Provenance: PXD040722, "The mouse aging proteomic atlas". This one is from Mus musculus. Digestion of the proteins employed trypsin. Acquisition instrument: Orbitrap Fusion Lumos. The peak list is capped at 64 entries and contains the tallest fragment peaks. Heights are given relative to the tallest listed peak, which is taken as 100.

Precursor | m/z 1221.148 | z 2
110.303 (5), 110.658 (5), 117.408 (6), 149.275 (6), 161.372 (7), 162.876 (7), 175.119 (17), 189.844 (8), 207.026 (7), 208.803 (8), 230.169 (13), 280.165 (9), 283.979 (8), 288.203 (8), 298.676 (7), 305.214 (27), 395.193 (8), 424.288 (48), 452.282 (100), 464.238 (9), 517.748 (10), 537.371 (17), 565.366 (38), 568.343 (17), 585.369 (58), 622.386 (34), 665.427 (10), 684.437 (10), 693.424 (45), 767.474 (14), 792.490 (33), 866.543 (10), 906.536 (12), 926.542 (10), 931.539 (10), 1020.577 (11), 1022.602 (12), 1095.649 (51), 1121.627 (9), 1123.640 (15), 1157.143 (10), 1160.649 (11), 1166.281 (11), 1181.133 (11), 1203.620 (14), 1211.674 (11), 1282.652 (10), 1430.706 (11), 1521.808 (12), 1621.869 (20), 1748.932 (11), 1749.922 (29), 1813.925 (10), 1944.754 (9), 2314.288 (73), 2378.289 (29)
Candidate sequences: {"[TMTpro]-FIGAVNNM[Oxidation]DQTVM[Oxidation]VPSLLR": "99%"}
Mods: a TMTpro tag on the N-terminus, oxidation on M8 and oxidation on M13
Molecular formula: C100[13C]7H178N26[15N]2O32S2
Share of listed intensity explained: 56%
Cleavages seen: 12 of 18
Source protein: Mid1-interacting protein 1 (Mid1ip1, Q9CQ20)
Precursor neutral mass: 2440.281 Da
Explained peaks: 175.119 is y1, 288.203 is y2, 305.214 is cleaved tag, 424.288 is a1, 452.282 is b1, 537.371 is a2, 565.366 is b2, 568.343 is y5-NH3, 585.369 is y5, 622.386 is b3, 665.427 is a4, 684.437 is y6, 693.424 is b4, 767.474 is y7-CH4SO, 792.490 is b5, 866.543 is y8-CH4SO, 906.536 is b6, 1020.577 is b7, 1095.649 is y10-CH4SO, 1282.652 is b9